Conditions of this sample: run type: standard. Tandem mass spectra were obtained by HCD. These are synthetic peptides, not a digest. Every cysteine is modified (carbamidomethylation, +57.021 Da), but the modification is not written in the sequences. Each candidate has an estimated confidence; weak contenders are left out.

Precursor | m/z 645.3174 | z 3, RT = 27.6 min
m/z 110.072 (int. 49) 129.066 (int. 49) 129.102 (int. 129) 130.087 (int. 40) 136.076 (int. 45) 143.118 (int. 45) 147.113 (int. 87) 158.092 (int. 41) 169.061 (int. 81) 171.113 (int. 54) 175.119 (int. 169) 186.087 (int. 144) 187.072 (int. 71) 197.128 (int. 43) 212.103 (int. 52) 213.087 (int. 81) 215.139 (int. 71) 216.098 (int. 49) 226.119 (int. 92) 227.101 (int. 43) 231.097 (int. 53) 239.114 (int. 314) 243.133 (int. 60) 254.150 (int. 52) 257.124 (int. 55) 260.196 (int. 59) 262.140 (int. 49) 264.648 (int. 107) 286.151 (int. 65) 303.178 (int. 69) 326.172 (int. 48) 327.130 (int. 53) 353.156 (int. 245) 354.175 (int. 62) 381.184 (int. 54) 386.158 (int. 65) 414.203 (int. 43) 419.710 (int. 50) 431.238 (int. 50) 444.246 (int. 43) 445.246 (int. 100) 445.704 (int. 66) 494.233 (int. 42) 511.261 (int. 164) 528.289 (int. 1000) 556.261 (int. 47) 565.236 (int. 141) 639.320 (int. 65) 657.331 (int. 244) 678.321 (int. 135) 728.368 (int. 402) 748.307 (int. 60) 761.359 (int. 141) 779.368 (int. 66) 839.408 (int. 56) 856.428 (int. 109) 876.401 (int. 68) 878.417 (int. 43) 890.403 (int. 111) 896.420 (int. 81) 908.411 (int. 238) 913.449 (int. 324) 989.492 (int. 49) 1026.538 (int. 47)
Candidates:
1) THNPDLTELGQAEPQQR, firm, 99%
PTMs: none
Formula: C80H128N26O30
Error: +0.7 ppm
Bonds covered: 14 of 16
Order taken from the database: T1-H2, P4-D5
Assigned peaks:
- 110.072: Imm-H
- 143.118: int. LG-CO
- 158.092: y1-NH3
- 171.113: int. LG
- 175.119: y1
- 186.087: int. GQ
- 197.128: int. LT-H2O
- 212.103: int. NP
- 213.087: int. PD
- 215.139: int. LT
- 226.119: int. PQ
- 227.101: int. EP
- 231.097: int. TE
- 239.114: b2
- 243.133: int. EL
- 257.124: int. QQ
- 264.648: y4++
- 286.151: y2-NH3
- 303.178: y2
- 326.172: int. PDL
- 327.130: int. NPD
- 353.156: b3
- 354.175: int. PQQ
- 381.184: b7-H2O++
- 419.710: y7-H2O++
- 431.238: y3
- 445.704: b8-H2O++
- 511.261: y4-NH3
- 528.289: y4
- 556.261: int. PDLTE
- 565.236: b5
- 657.331: y5
- 678.321: b6
- 728.368: y6
- 761.359: b7-H2O
- 779.368: b7
- 839.408: y7-NH3
- 856.428: y7
- 890.403: b8-H2O
- 896.420: y8-NH3
- 908.411: b8
- 913.449: y8
- 1026.538: y9